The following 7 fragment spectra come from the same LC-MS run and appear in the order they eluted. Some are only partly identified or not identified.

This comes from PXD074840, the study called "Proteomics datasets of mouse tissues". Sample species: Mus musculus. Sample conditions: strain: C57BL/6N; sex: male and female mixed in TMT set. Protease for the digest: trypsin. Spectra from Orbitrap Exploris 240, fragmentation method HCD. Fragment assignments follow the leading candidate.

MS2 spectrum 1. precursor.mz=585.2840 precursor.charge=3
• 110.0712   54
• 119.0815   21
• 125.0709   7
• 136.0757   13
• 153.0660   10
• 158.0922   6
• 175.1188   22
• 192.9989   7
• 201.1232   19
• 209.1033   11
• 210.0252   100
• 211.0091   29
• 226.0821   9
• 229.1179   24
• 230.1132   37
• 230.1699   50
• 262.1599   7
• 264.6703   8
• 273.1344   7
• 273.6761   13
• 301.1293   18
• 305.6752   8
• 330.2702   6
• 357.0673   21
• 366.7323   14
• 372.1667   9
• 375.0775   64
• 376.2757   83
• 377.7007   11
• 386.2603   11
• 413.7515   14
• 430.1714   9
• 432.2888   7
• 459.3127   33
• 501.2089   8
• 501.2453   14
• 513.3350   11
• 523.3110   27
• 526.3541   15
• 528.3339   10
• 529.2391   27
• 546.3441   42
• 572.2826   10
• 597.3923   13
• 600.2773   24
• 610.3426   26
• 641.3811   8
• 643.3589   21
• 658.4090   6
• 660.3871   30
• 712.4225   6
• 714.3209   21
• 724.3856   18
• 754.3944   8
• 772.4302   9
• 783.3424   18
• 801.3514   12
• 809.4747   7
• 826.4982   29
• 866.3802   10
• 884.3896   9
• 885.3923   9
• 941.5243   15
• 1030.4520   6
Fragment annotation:
- 376.28: y(1)+
- 110.07: imm. H
- 230.17: intact tag
- 546.34: y(3)-CH4SO+
- 459.31: y(2)-CH4SO+
- 660.39: y(4)-CH4SO+
- 529.24: b(4)+
- 523.31: y(2)+
- 610.34: y(3)+
- 600.28: b(5)+
- 229.12: b(2)+
- 714.32: b(7)+
- 201.12: a(2)+
- 783.34: b(8)-H2O+
- 724.39: y(4)+
- 501.25: a(4)+
- 273.68: y(3)-CH4SO++
- 136.08: imm. Y
- 801.35: b(8)+
- 572.28: a(5)+
- 885.39: b(9)-H2O+ isotope
- 884.39: b(9)-H2O+
- 372.17: int YHA
- 430.17: int EYH
- 305.68: y(3)++
- 501.21: int EYHA
- 262.16: y(2)++
- 1030.45: b(10)+
Candidate peptides:
1. VEYHAGGSTQNSM(+15.99)K(+229.16) 99%
Mods: oxidation on M13 and a TMT 6/10/11-plex tag on K14
Monoisotopic mass: 1752.8304 Da
Precursor mass error: -0.1 ppm
Share of listed intensity explained: 51%
Observed mass: 1752.830 Da

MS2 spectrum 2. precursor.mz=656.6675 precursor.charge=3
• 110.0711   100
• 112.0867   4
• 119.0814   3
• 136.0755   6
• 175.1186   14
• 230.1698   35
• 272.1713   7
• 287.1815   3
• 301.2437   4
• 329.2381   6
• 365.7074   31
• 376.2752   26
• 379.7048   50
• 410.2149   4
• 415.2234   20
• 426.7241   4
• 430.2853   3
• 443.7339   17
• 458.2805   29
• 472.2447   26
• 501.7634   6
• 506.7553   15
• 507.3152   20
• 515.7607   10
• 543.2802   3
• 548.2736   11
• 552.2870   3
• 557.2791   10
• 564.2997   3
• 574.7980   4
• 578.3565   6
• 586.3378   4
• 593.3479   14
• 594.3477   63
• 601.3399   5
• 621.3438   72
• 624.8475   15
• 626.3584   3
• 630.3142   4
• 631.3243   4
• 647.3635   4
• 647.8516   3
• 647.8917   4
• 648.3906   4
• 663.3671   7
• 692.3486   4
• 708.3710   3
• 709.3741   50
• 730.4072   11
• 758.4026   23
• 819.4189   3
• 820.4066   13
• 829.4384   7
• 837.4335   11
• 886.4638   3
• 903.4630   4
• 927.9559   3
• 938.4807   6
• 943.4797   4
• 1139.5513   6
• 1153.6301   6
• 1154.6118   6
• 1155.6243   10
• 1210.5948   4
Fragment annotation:
- 110.07: imm. H
- 621.34: b(3)+
- 594.35: y(3)+
- 709.37: y(4)+
- 379.70: b(4)++
- 230.17: intact tag
- 458.28: b(2)+
- 472.24: b(7)++
- 376.28: y(1)+
- 758.40: b(4)+
- 415.22: b(5)++
- 507.32: y(2)+
- 443.73: b(6)++
- 506.76: b(8)-H2O++
- 593.35: a(3)+
- 820.41: y(5)-NH3+
- 730.41: a(4)+
- 837.43: y(5)+
- 557.28: b(9)-H2O++
- 515.76: b(8)++
- 829.44: b(5)+
- 329.24: b(1)+
- 938.48: y(6)+
- 1139.55: y(9)+
- 136.08: imm. Y
- 692.35: y(4)-NH3+
- 943.48: b(7)+
- 1210.59: y(10)+
- 301.24: a(1)+
- 630.31: b(10)++
- 410.21: y(5)-H2O++
- 430.29: a(2)+
- 886.46: b(6)+
- 819.42: y(5)-H2O+
Candidate peptides:
1. (+229.16)-VEYHAGGSTQN(+0.98)SMK(+229.16) 99%
Mods: a TMT 6/10/11-plex tag on the N-terminus, deamidation on N11 and a TMT 6/10/11-plex tag on K14
Monoisotopic mass: 1966.9824 Da
Precursor mass error: -0.9 ppm
Share of listed intensity explained: 78%
Observed mass: 1966.981 Da

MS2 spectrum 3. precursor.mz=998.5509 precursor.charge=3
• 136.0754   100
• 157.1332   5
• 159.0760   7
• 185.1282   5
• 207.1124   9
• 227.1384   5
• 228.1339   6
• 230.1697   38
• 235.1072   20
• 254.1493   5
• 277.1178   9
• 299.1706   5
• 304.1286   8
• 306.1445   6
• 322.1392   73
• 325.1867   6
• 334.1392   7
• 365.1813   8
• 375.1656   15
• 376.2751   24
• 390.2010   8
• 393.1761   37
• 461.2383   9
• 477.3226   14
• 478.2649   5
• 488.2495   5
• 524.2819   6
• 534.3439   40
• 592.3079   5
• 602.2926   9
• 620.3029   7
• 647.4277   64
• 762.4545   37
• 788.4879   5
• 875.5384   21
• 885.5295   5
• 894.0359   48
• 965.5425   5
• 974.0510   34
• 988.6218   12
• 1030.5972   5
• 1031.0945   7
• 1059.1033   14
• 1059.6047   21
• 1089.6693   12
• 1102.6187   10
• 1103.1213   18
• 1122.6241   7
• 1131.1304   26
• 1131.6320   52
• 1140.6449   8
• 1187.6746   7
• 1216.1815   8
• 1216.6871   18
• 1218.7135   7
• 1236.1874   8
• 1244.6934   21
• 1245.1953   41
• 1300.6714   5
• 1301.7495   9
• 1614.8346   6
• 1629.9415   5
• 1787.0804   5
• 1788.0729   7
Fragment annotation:
- 136.08: imm. Y
- 322.14: b(3)+
- 647.43: y(4)+
- 1131.63: y(17)++ isotope
- 894.04: y(12)++
- 1245.20: y(20)++ isotope
- 534.34: y(3)+
- 230.17: intact tag
- 762.45: y(5)+
- 393.18: b(4)+
- 974.05: y(13)++
- 1131.13: y(17)++
- 376.28: y(1)+
- 875.54: y(6)+
- 1244.69: y(20)++
- 1059.60: y(15)++ isotope
- 235.11: int AY
- 1216.69: y(19)++ isotope
- 1103.12: y(16)++ isotope
- 375.17: b(4)-H2O+
- 1059.10: y(15)++
- 477.32: y(2)+
- 988.62: y(7)+
- 1089.67: y(8)+
- 1102.62: y(16)++
- 207.11: int AY-CO
- 602.29: b(7)-H2O+
- 304.13: b(3)-H2O+
- 365.18: a(4)+
- 1216.18: y(19)++
- 1236.19: y(20)-NH3++
- 1218.71: y(9)+
- 1031.09: y(14)++ isotope
- 1187.67: y(18)++
- 1122.62: y(17)-NH3++
- 620.30: b(7)+
- 159.08: b(2)+
- 306.14: int AYA
- 228.13: int LGG
- 1300.67: b(24)-H2O++
- 592.31: a(7)+
- 965.54: y(13)-NH3++
- 788.49: y(10)++
- 885.53: y(12)-NH3++
- 157.13: int AL-CO
- 1030.60: y(14)++
- 488.25: b(5)-H2O+
- 185.13: int AL
- 299.17: int ALGG
Candidate peptides:
1. SAYALGGLGSGIC(+57.02)PNK(+229.16)ETLIDLGTK(+229.16) 99%
Mods: carbamidomethylation on C13, a TMT 6/10/11-plex tag on K16 and a TMT 6/10/11-plex tag on K25
Monoisotopic mass: 2992.6309 Da
Precursor mass error: -0.0 ppm
Share of listed intensity explained: 91%
Observed mass: 2992.631 Da

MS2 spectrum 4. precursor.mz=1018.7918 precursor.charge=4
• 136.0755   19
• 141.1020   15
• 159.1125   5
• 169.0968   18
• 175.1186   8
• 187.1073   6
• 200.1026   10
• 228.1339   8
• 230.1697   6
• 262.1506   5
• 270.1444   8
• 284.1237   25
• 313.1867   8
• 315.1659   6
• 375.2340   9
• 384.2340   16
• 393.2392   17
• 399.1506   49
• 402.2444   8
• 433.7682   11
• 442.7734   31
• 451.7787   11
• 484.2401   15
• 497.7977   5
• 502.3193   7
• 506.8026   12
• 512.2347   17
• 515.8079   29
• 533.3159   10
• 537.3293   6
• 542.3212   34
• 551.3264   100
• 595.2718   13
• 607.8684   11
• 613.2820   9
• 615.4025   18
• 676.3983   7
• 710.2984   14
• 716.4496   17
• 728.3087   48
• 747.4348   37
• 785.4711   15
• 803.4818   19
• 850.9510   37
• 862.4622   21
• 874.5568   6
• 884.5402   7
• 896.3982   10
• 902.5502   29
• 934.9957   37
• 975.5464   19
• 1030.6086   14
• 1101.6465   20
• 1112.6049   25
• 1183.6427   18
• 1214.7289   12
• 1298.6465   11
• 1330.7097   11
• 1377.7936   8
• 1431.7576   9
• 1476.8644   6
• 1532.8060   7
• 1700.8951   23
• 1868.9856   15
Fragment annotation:
- 551.33: b(9)++
- 399.15: int PADD
- 850.95: y(16)++
- 747.43: y(7)+
- 935.00: y(18)++
- 542.32: b(9)-H2O++
- 442.77: b(7)-H2O++
- 515.81: b(8)++
- 902.55: b(7)+
- 1112.60: y(10)+
- 284.12: int PAD
- 1700.90: y(16)+
- 862.46: y(8)+
- 1101.65: b(9)+
- 803.48: b(6)+
- 975.55: y(9)+
- 136.08: imm. Y
- 615.40: b(4)+
- 1183.64: y(11)+
- 169.10: int PA
- 393.24: b(6)-H2O++
- 512.23: int PADDL
- 716.45: b(5)+
- 785.47: b(6)-H2O+
- 1868.99: y(18)+
- 141.10: int PA-CO
- 1030.61: b(8)+
- 506.80: b(8)-H2O++
- 1214.73: b(10)+
- 1298.65: y(25)++
- 451.78: b(7)++
- 1330.71: y(12)+
- 607.87: b(10)++
- 200.10: int QA
- 1431.76: y(13)+
- 613.28: int PADDLT
- 375.23: y(3)+
- 313.19: int QAI
- 228.13: int VQ
- 402.24: b(6)++
- 270.14: int PAT
- 175.12: y(1)+
- 1377.79: b(11)+
- 1532.81: y(14)+
- 676.40: y(6)+
- 884.54: b(7)-H2O+
- 502.32: b(3)+
- 874.56: a(7)+
- 1476.86: b(12)+
- 230.17: intact tag
- 187.11: int SV
- 315.17: int SVQ
- 262.15: y(2)+
- 159.11: int SV-CO
Candidate peptides:
1. K(+229.16)GSITSVQAIYVPADDLTDPAPATTFAHLDATTVLSR 99%
Mods: a TMT 6/10/11-plex tag on K1
Monoisotopic mass: 4071.1367 Da
Precursor mass error: +0.3 ppm
Share of listed intensity explained: 86%
Observed mass: 4071.138 Da

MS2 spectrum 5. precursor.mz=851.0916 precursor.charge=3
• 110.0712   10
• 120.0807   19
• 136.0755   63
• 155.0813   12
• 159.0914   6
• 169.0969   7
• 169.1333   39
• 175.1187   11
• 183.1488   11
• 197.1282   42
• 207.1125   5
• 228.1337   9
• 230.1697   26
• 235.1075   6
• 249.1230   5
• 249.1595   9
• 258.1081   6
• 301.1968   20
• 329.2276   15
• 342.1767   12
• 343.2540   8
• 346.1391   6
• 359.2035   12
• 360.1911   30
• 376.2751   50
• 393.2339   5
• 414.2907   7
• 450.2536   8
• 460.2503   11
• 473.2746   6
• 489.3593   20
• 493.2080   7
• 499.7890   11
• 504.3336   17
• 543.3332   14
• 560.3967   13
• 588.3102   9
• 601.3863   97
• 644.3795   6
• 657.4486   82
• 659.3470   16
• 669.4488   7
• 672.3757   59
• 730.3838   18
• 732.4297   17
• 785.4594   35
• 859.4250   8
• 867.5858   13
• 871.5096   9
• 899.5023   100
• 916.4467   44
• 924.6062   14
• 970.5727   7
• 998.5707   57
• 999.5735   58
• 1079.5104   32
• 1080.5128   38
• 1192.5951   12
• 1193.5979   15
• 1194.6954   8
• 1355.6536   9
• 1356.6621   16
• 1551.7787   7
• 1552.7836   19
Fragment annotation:
- 601.39: y(3)+
- 136.08: imm. Y
- 376.28: y(1)+
- 230.17: intact tag
- 301.20: y(3)++
- 120.08: imm. F
- 732.43: y(4)+
- 504.33: y(2)+
- 493.21: b(4)-H2O+
- 346.14: b(3)-H2O+
- 249.12: a(2)+
Candidate peptides:
1. EFSFVQLSDAYSTGSSLMPQK(+229.16) 60%
Observed mass: 2550.253 Da

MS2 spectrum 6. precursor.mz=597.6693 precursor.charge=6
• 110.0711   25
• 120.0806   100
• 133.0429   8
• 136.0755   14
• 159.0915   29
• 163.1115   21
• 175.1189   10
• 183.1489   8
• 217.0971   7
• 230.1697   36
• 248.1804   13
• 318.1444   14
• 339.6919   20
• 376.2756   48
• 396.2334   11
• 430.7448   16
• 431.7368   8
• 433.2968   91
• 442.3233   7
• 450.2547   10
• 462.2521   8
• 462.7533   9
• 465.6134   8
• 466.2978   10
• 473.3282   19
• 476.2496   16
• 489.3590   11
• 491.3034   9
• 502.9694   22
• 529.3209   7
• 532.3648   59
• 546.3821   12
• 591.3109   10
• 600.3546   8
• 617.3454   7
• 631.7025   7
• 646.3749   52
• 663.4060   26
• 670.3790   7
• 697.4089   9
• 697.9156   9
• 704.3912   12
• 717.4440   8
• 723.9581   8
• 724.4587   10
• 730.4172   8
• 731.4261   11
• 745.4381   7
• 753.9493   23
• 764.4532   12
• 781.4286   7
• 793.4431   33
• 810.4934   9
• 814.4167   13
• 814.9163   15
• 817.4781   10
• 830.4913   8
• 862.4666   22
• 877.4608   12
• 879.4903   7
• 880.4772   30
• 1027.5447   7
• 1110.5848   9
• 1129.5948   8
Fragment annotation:
- 230.17: intact tag
- 753.95: y(11)++
- 502.97: y(11)+++
- 175.12: y(1)+
- 810.49: y(12)++
- 133.04: imm. C(cam)
- 1129.59: b(10)-H2O+
- 631.70: y(14)+++
- 745.44: y(11)-NH3++
- 617.35: b(4)+
Candidate peptides:
1. (+229.16)-KDGSASGTTLLEALDC(+57.02)ILPPTRPTDK(+229.16)PLR 65%
2. K(+229.16)DGSASGTTLLEALDC(+57.02)ILPPTRPTDK(+229.16)PLR 10%
Observed mass: 3579.972 Da

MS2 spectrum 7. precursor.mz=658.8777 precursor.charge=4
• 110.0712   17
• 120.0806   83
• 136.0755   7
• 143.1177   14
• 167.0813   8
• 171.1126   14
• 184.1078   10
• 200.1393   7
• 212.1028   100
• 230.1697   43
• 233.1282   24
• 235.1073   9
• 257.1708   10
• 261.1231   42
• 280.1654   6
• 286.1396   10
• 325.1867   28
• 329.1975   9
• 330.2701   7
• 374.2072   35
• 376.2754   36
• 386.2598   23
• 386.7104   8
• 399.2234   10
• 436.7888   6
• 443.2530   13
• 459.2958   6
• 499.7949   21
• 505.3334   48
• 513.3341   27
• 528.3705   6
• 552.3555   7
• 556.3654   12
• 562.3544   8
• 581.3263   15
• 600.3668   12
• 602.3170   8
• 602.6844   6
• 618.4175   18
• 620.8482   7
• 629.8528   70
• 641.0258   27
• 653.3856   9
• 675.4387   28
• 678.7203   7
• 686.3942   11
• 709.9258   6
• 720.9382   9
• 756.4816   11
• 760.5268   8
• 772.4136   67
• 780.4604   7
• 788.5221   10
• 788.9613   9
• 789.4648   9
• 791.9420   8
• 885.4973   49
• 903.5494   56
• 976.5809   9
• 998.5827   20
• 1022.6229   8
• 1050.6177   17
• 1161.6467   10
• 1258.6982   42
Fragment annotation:
- 212.10: int PN
- 120.08: imm. F
- 629.85: y(9)++
- 772.41: y(5)+
- 903.55: b(6)+
- 885.50: y(6)+
- 505.33: b(2)+
- 230.17: intact tag
- 1258.70: y(9)+
- 261.12: int PY
- 376.28: y(1)+
- 374.21: int LPY
- 325.19: int PNL
- 675.44: b(4)+
- 513.33: y(2)+
- 233.13: int PY-CO
- 499.79: y(7)++
- 998.58: y(7)+
- 618.42: b(3)+
- 110.07: imm. H
- 1050.62: b(7)+
- 581.33: y(8)++
- 143.12: int LG-CO
- 171.11: int LG
- 443.25: y(6)++
- 600.37: y(3)+
- 686.39: y(10)++
- 184.11: int PN-CO
- 788.52: b(5)+
- 1161.65: y(8)+
- 399.22: int LGLD
- 257.17: y(2)++
- 286.14: int GLD
- 329.20: y(4)++
- 791.94: y(12)++
- 760.53: a(5)+
- 1022.62: a(7)+
- 602.32: int PYLID
- 386.71: y(5)++
- 620.85: y(9)-H2O++
- 136.08: imm. Y
- 528.37: int K(+229.16)LG
Candidate peptides:
1. FK(+229.16)LGLDFPNLPYLIDGSHK(+229.16) 99%
Mods: a TMT 6/10/11-plex tag on K2 and a TMT 6/10/11-plex tag on K19
Monoisotopic mass: 2631.4830 Da
Precursor mass error: -0.5 ppm
Share of listed intensity explained: 84%
Observed mass: 2631.482 Da